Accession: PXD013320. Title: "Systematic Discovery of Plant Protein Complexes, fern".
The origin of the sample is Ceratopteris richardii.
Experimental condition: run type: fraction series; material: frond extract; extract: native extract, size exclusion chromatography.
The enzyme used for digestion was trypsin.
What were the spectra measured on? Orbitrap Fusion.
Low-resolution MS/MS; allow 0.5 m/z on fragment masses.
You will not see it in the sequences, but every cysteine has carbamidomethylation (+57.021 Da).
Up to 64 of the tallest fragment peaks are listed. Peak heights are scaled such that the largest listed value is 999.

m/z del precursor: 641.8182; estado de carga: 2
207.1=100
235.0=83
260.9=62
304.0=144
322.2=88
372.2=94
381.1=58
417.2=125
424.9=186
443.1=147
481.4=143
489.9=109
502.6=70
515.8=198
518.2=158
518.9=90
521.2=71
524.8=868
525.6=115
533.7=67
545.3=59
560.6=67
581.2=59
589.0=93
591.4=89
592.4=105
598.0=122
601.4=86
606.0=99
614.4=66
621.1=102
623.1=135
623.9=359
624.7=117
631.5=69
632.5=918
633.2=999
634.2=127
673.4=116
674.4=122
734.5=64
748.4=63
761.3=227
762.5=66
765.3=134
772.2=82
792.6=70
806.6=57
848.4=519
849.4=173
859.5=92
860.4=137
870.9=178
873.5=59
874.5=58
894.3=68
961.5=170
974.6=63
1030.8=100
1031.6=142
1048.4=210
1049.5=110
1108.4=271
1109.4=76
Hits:
1. SFSLSKDEVDR, probability 0.99
Mods: none; Error: +1.4 ppm; Share of listed intensity explained: 61%; Backbone bonds with an ion: 8 of 10; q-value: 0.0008; Species: Ceratopteris richardii; Measured neutral mass: 1281.622 Da
Fragment ions:
207.1=100 a2
235.0=83 b2
260.9=62 none
304.0=144 b3-H2O
322.2=88 b3
372.2=94 y3-NH3 or y6-H2O(2+)
381.1=58 y6(2+)
417.2=125 b4-H2O
424.9=186 y7(2+)
443.1=147 none
481.4=143 y8(2+)
489.9=109 none
502.6=70 none
515.8=198 none
518.2=158 y4
518.9=90 none
521.2=71 none
524.8=868 y9(2+)
525.6=115 none
533.7=67 none
545.3=59 none
560.6=67 none
581.2=59 none
589.0=93 none
591.4=89 none
592.4=105 none
598.0=122 none
601.4=86 none
606.0=99 none
614.4=66 none
621.1=102 none
623.1=135 none
623.9=359 none
624.7=117 none
631.5=69 none
632.5=918 p-H2O(2+)
633.2=999 y5
634.2=127 y5 M+1
673.4=116 none
674.4=122 none
734.5=64 none
748.4=63 b7-NH3
761.3=227 y6
762.5=66 y6 M+1
765.3=134 b7
772.2=82 none
792.6=70 none
806.6=57 none
848.4=519 y7
849.4=173 y7 M+1
859.5=92 none
860.4=137 none
870.9=178 none
873.5=59 none
874.5=58 none
894.3=68 b8
961.5=170 y8
974.6=63 none
1030.8=100 none
1031.6=142 none
1048.4=210 y9
1049.5=110 y9 M+1
1108.4=271 b10
1109.4=76 b10 M+1